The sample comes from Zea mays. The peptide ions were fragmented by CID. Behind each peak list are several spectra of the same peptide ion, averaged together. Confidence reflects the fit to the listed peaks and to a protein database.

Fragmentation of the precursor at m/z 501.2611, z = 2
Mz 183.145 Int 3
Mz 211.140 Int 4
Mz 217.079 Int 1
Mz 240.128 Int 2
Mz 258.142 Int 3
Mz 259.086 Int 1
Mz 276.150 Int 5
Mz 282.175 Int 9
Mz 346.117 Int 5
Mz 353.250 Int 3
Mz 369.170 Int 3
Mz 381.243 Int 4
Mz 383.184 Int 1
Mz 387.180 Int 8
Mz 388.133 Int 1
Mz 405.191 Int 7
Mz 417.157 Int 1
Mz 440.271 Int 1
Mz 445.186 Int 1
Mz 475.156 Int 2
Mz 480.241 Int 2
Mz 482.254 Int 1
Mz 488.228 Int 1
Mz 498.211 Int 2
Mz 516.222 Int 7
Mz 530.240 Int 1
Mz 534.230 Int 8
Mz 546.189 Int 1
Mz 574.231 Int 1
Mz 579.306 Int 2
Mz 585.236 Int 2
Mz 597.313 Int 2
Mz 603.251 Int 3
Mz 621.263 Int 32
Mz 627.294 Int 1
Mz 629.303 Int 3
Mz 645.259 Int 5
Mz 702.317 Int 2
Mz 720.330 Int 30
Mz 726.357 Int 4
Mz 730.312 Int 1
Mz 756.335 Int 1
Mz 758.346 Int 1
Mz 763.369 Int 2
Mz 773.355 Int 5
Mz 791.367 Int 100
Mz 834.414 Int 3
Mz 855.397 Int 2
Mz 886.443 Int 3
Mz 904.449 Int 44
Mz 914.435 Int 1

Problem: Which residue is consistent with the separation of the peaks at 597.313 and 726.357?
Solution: That is a gap of 129.044, so it matches glutamate (E) (residue mass 129.043).

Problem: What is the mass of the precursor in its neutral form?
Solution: Neutral mass: 1000.508 Da; formula: (m/z − 1.00728) × 2.

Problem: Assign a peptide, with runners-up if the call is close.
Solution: PLAVSEEEK (firm, 99%)

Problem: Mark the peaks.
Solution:
183.145,a2
211.140,b2
217.079,internal-SE
258.142,y2-H2O
259.086,internal-EE
276.150,y2
282.175,b3
346.117,internal-SEE
353.250,a4
381.243,b4
387.180,y3-H2O
388.133,internal-EEE
405.191,y3
445.186,internal-VSEE
475.156,internal-SEEE
516.222,y4-H2O
534.230,y4
579.306,b6-H2O
597.313,b6
603.251,y5-H2O
621.263,y5
702.317,y6-H2O
720.330,y6
726.357,b7
773.355,y7-H2O
791.367,y7
855.397,b8
886.443,y8-H2O
904.449,y8

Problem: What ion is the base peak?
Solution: The peak at m/z 791.367 is y7: the last 7 residues (AVSEEEK), charge 1+.

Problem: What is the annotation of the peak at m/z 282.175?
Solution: The peak at m/z 282.175 belongs to b3, i.e. the first 3 residues (PLA), charge 1+.

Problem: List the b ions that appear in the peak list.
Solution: b2, b3, b4, b6, b7 and b8.